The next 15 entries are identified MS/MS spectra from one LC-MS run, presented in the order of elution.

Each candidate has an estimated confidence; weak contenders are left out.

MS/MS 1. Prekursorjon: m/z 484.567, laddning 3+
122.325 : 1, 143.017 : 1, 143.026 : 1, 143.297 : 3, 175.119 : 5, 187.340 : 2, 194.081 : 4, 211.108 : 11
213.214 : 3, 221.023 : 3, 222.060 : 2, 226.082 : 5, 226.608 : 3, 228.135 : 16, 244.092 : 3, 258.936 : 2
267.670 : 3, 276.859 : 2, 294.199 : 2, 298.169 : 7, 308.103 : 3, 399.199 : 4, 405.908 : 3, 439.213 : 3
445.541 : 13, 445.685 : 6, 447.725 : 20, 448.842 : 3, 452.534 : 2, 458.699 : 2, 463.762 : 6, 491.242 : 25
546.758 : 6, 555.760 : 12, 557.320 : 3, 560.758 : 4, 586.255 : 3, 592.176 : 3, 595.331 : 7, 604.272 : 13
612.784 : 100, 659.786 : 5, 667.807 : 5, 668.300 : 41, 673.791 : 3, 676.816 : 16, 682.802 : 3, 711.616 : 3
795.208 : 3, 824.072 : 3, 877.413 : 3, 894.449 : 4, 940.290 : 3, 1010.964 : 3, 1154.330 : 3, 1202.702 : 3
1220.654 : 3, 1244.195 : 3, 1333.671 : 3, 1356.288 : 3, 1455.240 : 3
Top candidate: VQNESPSDTYRR [0.99]
Matched intensity: 70%; Bonds covered: 8 of 11; Order not shown by the fragments: S7-D8, T9-R11
Peak annotations: 612.78 (y10²⁺), 668.30 (y11-NH3²⁺), 491.24 (y8²⁺), 447.73 (y7²⁺), 228.14 (b2), 676.82 (y11²⁺), 604.27 (y10-NH3²⁺), 555.76 (y9²⁺), 211.11 (b2-NH3), 595.33 (y4), 298.17 (y4²⁺), 546.76 (y9-H2O²⁺), 667.81 (y11-H2O²⁺), 175.12 (y1), 226.08 (int. NE-H2O), 399.20 (y6²⁺), 894.45 (y7), 244.09 (int. NE), 877.41 (y7-NH3), 439.21 (y7-NH3²⁺)

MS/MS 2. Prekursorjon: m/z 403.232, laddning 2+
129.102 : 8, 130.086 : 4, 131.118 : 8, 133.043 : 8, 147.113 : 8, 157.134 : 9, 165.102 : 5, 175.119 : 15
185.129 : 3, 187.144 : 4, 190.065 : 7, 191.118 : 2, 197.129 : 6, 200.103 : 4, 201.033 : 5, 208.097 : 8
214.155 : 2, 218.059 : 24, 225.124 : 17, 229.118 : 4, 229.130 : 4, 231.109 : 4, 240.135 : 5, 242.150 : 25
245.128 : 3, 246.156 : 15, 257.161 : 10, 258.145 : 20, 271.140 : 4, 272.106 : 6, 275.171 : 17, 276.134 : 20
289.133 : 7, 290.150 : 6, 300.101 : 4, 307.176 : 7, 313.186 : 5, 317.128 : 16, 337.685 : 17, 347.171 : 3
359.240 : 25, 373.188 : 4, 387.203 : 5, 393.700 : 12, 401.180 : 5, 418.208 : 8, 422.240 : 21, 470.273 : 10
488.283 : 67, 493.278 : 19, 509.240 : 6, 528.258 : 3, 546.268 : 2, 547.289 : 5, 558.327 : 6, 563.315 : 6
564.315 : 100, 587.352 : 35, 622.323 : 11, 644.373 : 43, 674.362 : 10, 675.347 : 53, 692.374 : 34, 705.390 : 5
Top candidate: IQAAFQK [0.99]
Matched intensity: 44%; Bonds covered: 6 of 6; Order not shown by the fragments: none
Peak annotations: 564.32 (y5), 675.35 (y6-NH3), 692.37 (y6), 242.15 (b2), 422.24 (y3), 258.15 (y2-NH3), 493.28 (y4), 275.17 (y2), 225.12 (b2-NH3), 257.16 (y2-H2O), 418.21 (int. QAAF), 129.10 (y1-H2O), 147.11 (y1), 290.15 (int. AAF), 547.29 (y5-NH3), 313.19 (b3), 271.14 (int. QAA), 130.09 (y1-NH3), 347.17 (int. AFQ), 214.16 (a2)
Apparently also in the isolation window: C(cam)GVEIAR/2 at m/z 402.71, with 175.12 (y1), 218.06 (b2), 246.16 (y2), 317.13 (b3), 359.24 (y3), 488.28 (y4), 587.35 (y5), 644.37 (y6)

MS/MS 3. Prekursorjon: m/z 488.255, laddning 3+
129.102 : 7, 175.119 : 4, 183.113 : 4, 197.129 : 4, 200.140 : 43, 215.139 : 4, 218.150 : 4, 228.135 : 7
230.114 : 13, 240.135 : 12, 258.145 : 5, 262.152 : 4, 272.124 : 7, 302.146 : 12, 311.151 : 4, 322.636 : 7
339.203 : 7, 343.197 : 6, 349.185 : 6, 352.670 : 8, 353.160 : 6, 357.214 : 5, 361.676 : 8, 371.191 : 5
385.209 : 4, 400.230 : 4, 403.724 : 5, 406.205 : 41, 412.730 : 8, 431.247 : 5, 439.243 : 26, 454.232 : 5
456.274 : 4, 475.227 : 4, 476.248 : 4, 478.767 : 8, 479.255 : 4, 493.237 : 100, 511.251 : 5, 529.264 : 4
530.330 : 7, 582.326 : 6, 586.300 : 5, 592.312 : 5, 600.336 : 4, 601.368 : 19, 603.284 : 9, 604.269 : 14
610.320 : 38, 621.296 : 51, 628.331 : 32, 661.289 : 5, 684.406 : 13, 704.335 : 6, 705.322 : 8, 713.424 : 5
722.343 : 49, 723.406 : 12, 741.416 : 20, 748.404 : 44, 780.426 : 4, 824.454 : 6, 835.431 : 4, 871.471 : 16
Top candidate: EKVDGVITQSGSSR [0.99]
Matched intensity: 68%; Bonds covered: 11 of 13; Order not shown by the fragments: E1-K2, D4-G5
Peak annotations: 493.24 (y5), 621.30 (y6), 722.34 (y7), 406.21 (y4), 610.32 (b6-H2O), 628.33 (b6), 741.42 (b7), 604.27 (y6-NH3), 230.11 (int. TQ), 723.41 (b7-H2O), 240.14 (b2-H2O), 302.15 (y6-H2O²⁺), 603.28 (y6-H2O), 412.73 (b8-H2O²⁺), 361.68 (y7²⁺), 352.67 (y7-H2O²⁺), 705.32 (y7-NH3), 272.12 (int. VDG), 339.20 (b3-H2O), 824.45 (b8-H2O), 704.34 (y7-H2O), 353.16 (y7-NH3²⁺), 349.19 (y3), 343.20 (int. KVD), 511.25 (b5-H2O), 357.21 (b3), 454.23 (b4-H2O), 371.19 (int. VDGV), 258.15 (b2), 713.42 (a7), 311.15 (y6²⁺), 835.43 (y8), 262.15 (y2), 215.14 (int. IT), 529.26 (b5), 197.13 (int. IT-H2O), 175.12 (y1), 475.23 (y5-H2O), 385.21 (int. DGVI), 600.34 (a6)

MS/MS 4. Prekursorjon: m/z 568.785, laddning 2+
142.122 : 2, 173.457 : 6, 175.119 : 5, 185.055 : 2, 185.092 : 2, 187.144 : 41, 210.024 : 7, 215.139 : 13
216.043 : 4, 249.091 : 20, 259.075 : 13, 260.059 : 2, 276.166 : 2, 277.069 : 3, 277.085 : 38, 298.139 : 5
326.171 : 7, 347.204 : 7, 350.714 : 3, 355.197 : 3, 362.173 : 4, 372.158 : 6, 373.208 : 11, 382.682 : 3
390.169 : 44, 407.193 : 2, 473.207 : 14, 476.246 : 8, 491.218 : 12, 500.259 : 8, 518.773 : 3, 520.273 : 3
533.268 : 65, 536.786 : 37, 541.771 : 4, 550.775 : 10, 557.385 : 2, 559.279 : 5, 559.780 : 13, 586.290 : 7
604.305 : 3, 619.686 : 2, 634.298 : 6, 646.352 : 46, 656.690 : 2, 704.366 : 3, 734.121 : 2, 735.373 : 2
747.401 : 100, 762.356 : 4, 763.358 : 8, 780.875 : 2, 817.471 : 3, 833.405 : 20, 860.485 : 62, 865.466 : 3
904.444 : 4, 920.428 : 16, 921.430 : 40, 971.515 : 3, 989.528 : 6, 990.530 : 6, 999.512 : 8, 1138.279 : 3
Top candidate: M(ox)ELTLGEATR [0.99]
Matched intensity: 66%; Bonds covered: 9 of 9; Order not shown by the fragments: none
Peak annotations: 747.40 (y7), 533.27 (y5), 860.49 (y8), 646.35 (y6), 390.17 (b3), 277.09 (b2), 536.79 (precursor-CH4SO²⁺), 249.09 (a2), 473.21 (b4-H2O), 559.78 (precursor-H2O²⁺), 259.08 (b2-H2O), 491.22 (b4), 476.25 (y4), 347.20 (y3), 586.29 (b5-H2O), 326.17 (b3-CH4SO), 990.53 (y9 iso1), 989.53 (y9), 372.16 (b3-H2O), 175.12 (y1), 362.17 (a3), 971.52 (y9-H2O), 604.31 (b5), 276.17 (y2)
Apparently also in the isolation window: TLSAQDLAC(cam)R/2 at m/z 567.78, with 215.14 (b2), 373.21 (b4), 634.30 (y5), 762.36 (y6), 920.43 (y8)

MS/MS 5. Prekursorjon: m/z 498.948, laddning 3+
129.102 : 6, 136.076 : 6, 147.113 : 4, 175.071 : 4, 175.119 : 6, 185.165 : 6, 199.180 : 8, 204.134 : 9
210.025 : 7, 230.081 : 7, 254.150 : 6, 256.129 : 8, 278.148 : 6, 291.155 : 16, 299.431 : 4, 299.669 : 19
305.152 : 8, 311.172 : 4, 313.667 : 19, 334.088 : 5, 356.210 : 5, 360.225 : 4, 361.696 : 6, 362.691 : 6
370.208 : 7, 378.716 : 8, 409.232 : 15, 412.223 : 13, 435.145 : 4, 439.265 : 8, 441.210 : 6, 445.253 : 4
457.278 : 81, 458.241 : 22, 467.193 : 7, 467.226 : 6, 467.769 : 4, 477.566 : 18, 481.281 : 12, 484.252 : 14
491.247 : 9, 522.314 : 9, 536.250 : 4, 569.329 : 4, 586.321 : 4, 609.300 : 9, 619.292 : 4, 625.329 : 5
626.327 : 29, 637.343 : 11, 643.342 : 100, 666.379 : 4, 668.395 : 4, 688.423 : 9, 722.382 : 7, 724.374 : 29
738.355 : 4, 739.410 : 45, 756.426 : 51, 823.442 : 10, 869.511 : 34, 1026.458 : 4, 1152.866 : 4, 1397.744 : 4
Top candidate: TKNNPALIGEPGVGK [0.99]
Matched intensity: 60%; Bonds covered: 10 of 14; Order not shown by the fragments: T1-N4, G12-V13
Peak annotations: 643.34 (y7), 457.28 (y5), 756.43 (y8), 739.41 (b7), 869.51 (y9), 626.33 (b6), 458.24 (b4), 313.67 (b6²⁺), 204.13 (y2), 609.30 (b6-NH3), 378.72 (y8²⁺), 305.15 (b6-NH3²⁺), 370.21 (b7²⁺), 722.38 (b7-NH3), 278.15 (b5²⁺), 441.21 (b4-NH3), 129.10 (y1-H2O), 254.15 (int. PGV), 361.70 (b7-NH3²⁺), 625.33 (y7-H2O), 311.17 (int. PGVG), 586.32 (y6), 147.11 (y1), 360.23 (y4)

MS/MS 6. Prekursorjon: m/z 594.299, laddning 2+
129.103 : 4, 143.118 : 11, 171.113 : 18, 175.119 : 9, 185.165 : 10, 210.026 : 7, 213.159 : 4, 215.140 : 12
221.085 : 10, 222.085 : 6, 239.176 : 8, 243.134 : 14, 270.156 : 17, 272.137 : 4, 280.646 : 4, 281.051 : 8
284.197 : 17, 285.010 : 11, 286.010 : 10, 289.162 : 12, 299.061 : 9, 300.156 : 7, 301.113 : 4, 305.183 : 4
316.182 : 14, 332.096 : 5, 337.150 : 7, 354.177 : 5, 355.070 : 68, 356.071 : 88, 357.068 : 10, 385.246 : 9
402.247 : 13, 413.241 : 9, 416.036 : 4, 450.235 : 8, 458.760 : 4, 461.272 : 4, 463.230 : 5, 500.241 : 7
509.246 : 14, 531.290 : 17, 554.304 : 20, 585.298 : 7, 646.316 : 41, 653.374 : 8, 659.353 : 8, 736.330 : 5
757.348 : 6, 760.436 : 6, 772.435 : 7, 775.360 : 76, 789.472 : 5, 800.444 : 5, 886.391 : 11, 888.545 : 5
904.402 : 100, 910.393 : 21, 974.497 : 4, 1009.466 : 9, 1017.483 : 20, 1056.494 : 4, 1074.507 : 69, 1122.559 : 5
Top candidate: LGLEEDEINR [0.99]
Matched intensity: 53%; Bonds covered: 9 of 9; Order not shown by the fragments: none
Peak annotations: 904.40 (y7), 775.36 (y6), 1074.51 (y9), 646.32 (y5), 1017.48 (y8), 171.11 (b2), 531.29 (y4), 284.20 (b3), 243.13 (int. LE), 509.25 (y8²⁺), 402.25 (y3), 215.14 (int. LE-CO), 289.16 (y2), 143.12 (a2), 886.39 (y7-H2O), 175.12 (y1), 413.24 (b4), 385.25 (a4), 300.16 (int. GLE), 585.30 (precursor-H2O²⁺), 500.24 (y8-H2O²⁺), 757.35 (y6-H2O), 1056.49 (y9-H2O), 272.14 (y2-NH3)

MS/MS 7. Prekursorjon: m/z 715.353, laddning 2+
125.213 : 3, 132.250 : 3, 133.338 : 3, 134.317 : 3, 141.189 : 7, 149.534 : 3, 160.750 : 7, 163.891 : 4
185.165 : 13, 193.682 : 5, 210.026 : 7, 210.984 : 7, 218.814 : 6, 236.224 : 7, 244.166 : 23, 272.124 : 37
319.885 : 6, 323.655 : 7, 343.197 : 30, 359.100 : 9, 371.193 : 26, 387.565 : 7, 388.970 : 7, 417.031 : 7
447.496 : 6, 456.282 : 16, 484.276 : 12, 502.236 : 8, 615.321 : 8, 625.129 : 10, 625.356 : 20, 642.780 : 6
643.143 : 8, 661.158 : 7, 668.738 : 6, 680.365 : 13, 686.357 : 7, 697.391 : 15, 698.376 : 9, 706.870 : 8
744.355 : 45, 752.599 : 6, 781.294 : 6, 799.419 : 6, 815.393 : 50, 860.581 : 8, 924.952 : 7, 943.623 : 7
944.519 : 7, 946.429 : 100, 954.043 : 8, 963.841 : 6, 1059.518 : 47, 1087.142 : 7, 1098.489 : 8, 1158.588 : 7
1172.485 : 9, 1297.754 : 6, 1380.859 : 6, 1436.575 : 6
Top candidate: VGDVIMAGENAEPK [0.90]
Matched intensity: 55%; Bonds covered: 6 of 13; Order not shown by the fragments: V1-D3, G8-E12, P13-K14
Peak annotations: 946.43 (y9), 815.39 (y8), 1059.52 (y10), 744.36 (y7), 272.12 (b3), 343.20 (a4), 371.19 (b4), 244.17 (y2), 456.28 (a5), 484.28 (b5), 615.32 (b6), 1158.59 (y11), 686.36 (b7)

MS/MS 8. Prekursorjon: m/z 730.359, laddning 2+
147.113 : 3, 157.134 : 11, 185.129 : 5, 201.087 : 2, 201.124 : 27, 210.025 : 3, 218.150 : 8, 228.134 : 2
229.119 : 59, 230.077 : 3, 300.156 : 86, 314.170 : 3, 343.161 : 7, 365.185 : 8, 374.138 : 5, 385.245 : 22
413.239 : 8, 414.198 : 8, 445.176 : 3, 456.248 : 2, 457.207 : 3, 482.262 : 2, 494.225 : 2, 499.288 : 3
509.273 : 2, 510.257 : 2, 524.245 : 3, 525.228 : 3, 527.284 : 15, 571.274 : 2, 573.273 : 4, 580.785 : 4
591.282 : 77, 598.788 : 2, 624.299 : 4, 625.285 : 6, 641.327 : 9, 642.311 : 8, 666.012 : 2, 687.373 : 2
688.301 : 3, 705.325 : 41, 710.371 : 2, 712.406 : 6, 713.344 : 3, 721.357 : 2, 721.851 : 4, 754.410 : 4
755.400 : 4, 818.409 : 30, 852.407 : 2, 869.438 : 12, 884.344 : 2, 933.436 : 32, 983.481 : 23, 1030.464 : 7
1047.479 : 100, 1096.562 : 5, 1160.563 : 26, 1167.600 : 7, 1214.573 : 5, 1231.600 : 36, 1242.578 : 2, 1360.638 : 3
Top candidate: VEAINDLNPEM(ox)AK [0.99]
Matched intensity: 96%; Bonds covered: 12 of 12; Order not shown by the fragments: none
Peak annotations: 1047.48 (y9), 300.16 (b3), 591.28 (y5), 229.12 (b2), 705.33 (y6), 1231.60 (y11), 933.44 (y8), 818.41 (y7), 201.12 (a2), 1160.56 (y10), 983.48 (y9-CH4SO), 385.25 (a4), 527.28 (b5), 869.44 (b8), 157.13 (int. AI-CO), 641.33 (y6-CH4SO), 413.24 (b4), 414.20 (int. AIND), 642.31 (b6), 365.19 (y3), 218.15 (y2), 1167.60 (y11-CH4SO), 343.16 (int. IND), 625.29 (b6-NH3), 374.14 (int. PEM(ox)), 1096.56 (y10-CH4SO), 185.13 (int. AI), 1214.57 (y11-NH3), 755.40 (b7), 624.30 (b6-H2O), 573.27 (y5-H2O), 580.79 (y10²⁺), 721.85 (precursor-NH3²⁺), 754.41 (y7-CH4SO), 1360.64 (y12), 314.17 (int. EAI), 147.11 (y1), 230.08 (int. ND), 524.25 (y9²⁺), 688.30 (y6-NH3), 445.18 (int. PEM(ox)A), 457.21 (int. NDLN), 499.29 (a5), 201.09 (int. EA), 721.36 (precursor-H2O²⁺), 852.41 (b8-NH3), 509.27 (b5-H2O), 494.23 (y4), 510.26 (b5-NH3), 456.25 (int. INDL), 228.13 (int. IN), 1242.58 (b11)

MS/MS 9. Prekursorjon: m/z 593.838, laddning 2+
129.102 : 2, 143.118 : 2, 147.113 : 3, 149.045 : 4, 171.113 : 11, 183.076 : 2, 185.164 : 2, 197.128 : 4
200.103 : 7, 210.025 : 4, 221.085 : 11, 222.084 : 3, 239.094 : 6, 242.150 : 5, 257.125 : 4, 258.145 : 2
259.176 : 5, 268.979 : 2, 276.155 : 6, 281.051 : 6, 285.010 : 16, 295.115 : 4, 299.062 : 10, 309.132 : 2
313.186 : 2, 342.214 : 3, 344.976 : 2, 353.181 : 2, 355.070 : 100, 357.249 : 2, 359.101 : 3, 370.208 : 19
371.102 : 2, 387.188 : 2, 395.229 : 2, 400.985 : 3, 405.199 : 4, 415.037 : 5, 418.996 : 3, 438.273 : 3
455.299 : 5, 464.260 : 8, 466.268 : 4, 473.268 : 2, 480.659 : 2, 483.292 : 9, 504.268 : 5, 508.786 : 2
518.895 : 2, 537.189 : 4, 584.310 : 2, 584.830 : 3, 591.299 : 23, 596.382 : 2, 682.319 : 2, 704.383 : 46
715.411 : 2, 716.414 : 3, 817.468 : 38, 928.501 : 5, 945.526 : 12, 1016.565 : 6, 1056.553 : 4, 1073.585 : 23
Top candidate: LGAQIISVEEK [0.99]
Matched intensity: 55%; Bonds covered: 10 of 10; Order not shown by the fragments: none
Peak annotations: 704.38 (y6), 817.47 (y7), 591.30 (y5), 1073.59 (y10), 370.21 (b4), 945.53 (y8), 171.11 (b2), 483.29 (b5), 464.26 (y8-H2O²⁺), 200.10 (int. AQ), 276.16 (y2), 1016.57 (y9), 242.15 (b3), 455.30 (a5), 504.27 (y4), 928.50 (y8-NH3), 1056.55 (y10-NH3), 405.20 (y3), 257.13 (int. GAQ), 466.27 (b5-NH3), 147.11 (y1), 342.21 (a4), 584.83 (precursor-H2O²⁺), 129.10 (y1-H2O), 387.19 (y3-H2O), 353.18 (b4-NH3), 596.38 (b6), 258.15 (y2-H2O), 473.27 (y8²⁺), 143.12 (a2), 313.19 (int. AQI), 508.79 (y9²⁺)

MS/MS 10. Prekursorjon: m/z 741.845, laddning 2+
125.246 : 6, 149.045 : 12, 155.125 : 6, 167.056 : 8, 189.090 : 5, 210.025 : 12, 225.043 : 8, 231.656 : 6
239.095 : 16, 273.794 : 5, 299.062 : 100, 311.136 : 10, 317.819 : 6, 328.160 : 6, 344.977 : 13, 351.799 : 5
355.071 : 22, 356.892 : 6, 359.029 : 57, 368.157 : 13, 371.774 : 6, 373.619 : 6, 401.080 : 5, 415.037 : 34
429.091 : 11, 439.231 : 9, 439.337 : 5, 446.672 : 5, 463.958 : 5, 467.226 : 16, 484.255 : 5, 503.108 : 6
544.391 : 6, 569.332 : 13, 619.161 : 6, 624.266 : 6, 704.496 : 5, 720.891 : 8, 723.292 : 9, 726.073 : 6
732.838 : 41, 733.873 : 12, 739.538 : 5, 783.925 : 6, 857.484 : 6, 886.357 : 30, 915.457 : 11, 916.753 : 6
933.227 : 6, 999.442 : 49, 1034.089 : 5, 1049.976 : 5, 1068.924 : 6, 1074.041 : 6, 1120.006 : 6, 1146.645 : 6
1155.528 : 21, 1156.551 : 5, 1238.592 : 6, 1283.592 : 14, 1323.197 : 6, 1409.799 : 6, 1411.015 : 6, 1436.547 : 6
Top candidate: QAQGVLYDC(cam)LC(cam)R [0.90]
Matched intensity: 28%; Bonds covered: 5 of 11; Order not shown by the fragments: Q1-A2, G4-V5, D8-R12
Peak annotations: 999.44 (y7), 732.84 (precursor-H2O²⁺), 886.36 (y6), 1155.53 (y9), 467.23 (b5-NH3), 1283.59 (y10), 368.16 (b4-NH3), 311.14 (b3-NH3), 723.29 (y5), 328.16 (b3), 484.26 (b5)

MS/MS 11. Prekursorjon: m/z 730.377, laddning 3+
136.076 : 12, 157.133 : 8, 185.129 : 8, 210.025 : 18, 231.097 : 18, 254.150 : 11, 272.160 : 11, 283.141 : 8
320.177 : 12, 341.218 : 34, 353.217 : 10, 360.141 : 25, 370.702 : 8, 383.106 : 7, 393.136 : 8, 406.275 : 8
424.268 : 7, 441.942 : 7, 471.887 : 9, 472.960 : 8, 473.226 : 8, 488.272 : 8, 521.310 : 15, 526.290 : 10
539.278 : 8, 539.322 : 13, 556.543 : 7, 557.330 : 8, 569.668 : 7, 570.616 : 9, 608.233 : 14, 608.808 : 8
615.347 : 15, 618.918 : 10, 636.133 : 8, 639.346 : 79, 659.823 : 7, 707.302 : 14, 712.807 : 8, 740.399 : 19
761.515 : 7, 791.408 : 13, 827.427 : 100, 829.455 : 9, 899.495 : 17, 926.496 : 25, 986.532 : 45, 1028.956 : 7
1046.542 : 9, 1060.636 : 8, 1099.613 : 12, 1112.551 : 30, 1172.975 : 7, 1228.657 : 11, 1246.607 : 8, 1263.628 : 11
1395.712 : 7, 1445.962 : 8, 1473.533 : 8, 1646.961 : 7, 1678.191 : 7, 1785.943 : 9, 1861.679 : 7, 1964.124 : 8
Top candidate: LASVSVVGNSYGEVSTPSNPPK [0.90]
Matched intensity: 46%; Bonds covered: 9 of 21; Order not shown by the fragments: L1-A2, V4-V6, V7-Y11, G12-E13, P17-N19, P20-K22
Peak annotations: 827.43 (y8), 639.35 (y6), 341.22 (y3), 1112.55 (y11), 926.50 (y9), 740.40 (y7), 539.32 (b6-H2O), 136.08 (immonium Y), 320.18 (y6²⁺), 1263.63 (b13), 254.15 (b3-H2O), 272.16 (b3), 353.22 (b4-H2O), 557.33 (b6), 1246.61 (b13-NH3), 185.13 (b2), 157.13 (a2), 370.70 (y7²⁺)

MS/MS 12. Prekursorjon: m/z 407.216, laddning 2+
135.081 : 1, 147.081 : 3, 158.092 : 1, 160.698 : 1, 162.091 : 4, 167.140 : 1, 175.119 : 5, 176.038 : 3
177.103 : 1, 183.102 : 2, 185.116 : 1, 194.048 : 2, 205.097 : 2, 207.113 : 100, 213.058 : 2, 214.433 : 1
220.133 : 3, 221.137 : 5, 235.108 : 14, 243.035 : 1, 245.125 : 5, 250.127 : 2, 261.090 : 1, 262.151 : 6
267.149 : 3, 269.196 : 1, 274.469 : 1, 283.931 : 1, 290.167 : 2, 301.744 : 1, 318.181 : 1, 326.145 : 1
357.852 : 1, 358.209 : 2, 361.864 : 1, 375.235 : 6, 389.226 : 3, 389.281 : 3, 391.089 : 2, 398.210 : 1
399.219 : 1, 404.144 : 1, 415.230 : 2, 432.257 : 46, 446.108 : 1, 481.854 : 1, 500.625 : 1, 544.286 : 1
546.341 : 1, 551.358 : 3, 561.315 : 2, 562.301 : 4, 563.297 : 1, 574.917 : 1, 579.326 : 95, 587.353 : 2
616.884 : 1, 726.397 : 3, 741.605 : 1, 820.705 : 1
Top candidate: SFFGLSR [0.99]
Matched intensity: 81%; Bonds covered: 6 of 6; Order not shown by the fragments: none
Peak annotations: 207.11 (a2), 579.33 (y5), 432.26 (y4), 235.11 (b2), 375.24 (y3), 262.15 (y2), 245.13 (y2-NH3), 175.12 (y1), 562.30 (y5-NH3), 726.40 (y6), 561.32 (y5-H2O), 358.21 (y3-NH3), 415.23 (y4-NH3), 290.17 (y5²⁺), 205.10 (int. FG), 158.09 (y1-NH3), 398.21 (precursor-H2O²⁺), 318.18 (int. FGL), 177.10 (int. FG-CO)

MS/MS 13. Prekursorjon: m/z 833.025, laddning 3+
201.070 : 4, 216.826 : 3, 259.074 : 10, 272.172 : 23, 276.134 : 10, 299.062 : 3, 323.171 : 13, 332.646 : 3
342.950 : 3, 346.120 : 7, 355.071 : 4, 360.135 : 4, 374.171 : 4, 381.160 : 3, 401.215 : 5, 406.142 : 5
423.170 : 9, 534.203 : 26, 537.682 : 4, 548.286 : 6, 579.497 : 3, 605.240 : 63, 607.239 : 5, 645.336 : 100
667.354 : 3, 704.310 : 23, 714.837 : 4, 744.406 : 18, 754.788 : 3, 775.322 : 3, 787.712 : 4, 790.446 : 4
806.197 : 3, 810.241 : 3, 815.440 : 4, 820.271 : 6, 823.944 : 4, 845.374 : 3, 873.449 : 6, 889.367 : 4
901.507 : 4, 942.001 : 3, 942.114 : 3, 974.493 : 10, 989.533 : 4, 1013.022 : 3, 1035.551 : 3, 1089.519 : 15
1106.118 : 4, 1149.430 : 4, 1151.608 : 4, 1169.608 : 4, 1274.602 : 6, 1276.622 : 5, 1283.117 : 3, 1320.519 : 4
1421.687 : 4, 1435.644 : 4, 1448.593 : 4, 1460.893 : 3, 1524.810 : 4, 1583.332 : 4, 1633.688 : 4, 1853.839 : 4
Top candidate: (pyro)-QM(ox)FQAVC(cam)AQC(cam)GQDTEVPFEPR [0.99]
Matched intensity: 69%; Bonds covered: 14 of 20; Order not shown by the fragments: Q1-M2, C7-C10, G11-Q12, P20-R21
Peak annotations: 645.34 (y5), 605.24 (b5), 534.20 (b4), 272.17 (y2), 704.31 (b6), 744.41 (y6), 1089.52 (y9), 323.17 (y5²⁺), 259.07 (b2), 974.49 (y8), 276.13 (int. FQ), 423.17 (int. M(ox)FQ), 346.12 (int. QC(cam)G), 1274.60 (y11), 873.45 (y7), 548.29 (y4), 401.22 (y3), 406.14 (b3), 360.14 (int. C(cam)AQ), 374.17 (int. PFE)

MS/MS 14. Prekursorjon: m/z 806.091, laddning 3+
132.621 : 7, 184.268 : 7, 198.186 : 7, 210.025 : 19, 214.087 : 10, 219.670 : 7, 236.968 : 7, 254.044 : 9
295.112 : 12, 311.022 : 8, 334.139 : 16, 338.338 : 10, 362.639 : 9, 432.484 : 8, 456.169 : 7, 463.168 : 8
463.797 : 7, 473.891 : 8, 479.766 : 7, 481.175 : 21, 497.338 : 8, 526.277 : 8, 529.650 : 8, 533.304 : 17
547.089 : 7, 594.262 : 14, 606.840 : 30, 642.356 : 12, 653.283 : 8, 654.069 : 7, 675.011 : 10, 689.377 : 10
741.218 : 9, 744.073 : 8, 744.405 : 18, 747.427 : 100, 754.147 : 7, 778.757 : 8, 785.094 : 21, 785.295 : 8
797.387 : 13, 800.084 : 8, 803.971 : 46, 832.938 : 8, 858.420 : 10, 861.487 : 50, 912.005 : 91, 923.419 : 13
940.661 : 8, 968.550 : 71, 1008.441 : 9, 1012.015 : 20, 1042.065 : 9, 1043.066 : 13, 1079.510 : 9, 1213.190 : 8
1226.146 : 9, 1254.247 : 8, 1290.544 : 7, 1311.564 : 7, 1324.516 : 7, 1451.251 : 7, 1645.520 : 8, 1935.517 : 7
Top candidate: ADFM(ox)LTDLPLAPTRPIDSGITR [0.90]
Matched intensity: 57%; Bonds covered: 10 of 21; Order not shown by the fragments: A1-D2, P9-L10, P12-D17, S18-R22
Peak annotations: 747.43 (y14²⁺), 912.01 (y17²⁺), 968.55 (y18²⁺), 861.49 (y16²⁺), 803.97 (y15²⁺), 606.84 (y11²⁺), 481.18 (b4), 744.41 (y20³⁺ iso1), 533.30 (y5), 334.14 (b3), 594.26 (b5), 923.42 (b8), 642.36 (y12²⁺), 295.11 (int. FM(ox)), 1042.07 (y19²⁺), 800.08 (precursor-H2O³⁺), 463.17 (b4-H2O), 744.07 (y20³⁺)

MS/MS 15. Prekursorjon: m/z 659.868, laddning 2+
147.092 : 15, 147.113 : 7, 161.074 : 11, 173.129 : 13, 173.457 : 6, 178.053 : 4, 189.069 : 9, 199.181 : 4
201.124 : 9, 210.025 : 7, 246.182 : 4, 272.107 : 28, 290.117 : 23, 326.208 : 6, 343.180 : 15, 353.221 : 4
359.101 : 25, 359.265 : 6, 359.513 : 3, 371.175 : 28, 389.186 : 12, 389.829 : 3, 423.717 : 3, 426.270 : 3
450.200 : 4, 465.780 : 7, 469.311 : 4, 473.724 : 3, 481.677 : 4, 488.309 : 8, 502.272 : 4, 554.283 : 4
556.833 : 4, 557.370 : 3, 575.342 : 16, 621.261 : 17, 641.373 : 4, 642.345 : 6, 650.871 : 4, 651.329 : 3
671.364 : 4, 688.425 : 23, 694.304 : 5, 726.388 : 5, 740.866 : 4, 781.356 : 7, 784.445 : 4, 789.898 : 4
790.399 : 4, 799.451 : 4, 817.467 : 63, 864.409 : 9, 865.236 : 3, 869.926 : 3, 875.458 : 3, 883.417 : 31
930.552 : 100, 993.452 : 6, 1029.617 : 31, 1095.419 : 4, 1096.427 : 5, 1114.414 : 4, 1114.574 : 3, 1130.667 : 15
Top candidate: GMTVIELSELVK [0.99]
Matched intensity: 63%; Bonds covered: 10 of 11; Order not shown by the fragments: G1-M2
Peak annotations: 930.55 (y8), 817.47 (y7), 1029.62 (y9), 371.18 (b4-H2O), 272.11 (b3-H2O), 290.12 (b3), 688.43 (y6), 575.34 (y5), 1130.67 (y10), 173.13 (int. TV-CO), 389.19 (b4), 161.07 (a2), 201.12 (int. TV), 189.07 (b2), 488.31 (y4), 147.11 (y1), 465.78 (y8²⁺), 359.27 (y3), 726.39 (b7-H2O), 556.83 (y10-H2O²⁺), 799.45 (y7-H2O), 246.18 (y2), 502.27 (b5)

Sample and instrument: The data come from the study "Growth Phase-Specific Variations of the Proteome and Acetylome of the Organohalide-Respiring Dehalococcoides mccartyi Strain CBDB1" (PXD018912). The sample was taken from Dehalococcoides mccartyi CBDB1. The study examines how the proteome and the lysine acetylome of the organohalide-respiring bacterium Dehalococcoides mccartyi strain CBDB1 change across growth phases when it grows on 1,2,3-trichlorobenzene. Triplicate cultures were harvested in exponential and stationary phase. A second experiment also covered the inoculum and a control culture without electron acceptor, alongside transcript quantification of reductive dehalogenase genes. Recorded for this sample: strain: CBDB1; material: cells; medium: carbonate-buffered synthetic medium with acetate, hydrogen and 1,2,3-trichlorobenzene. The peptides come from proteins digested with trypsin.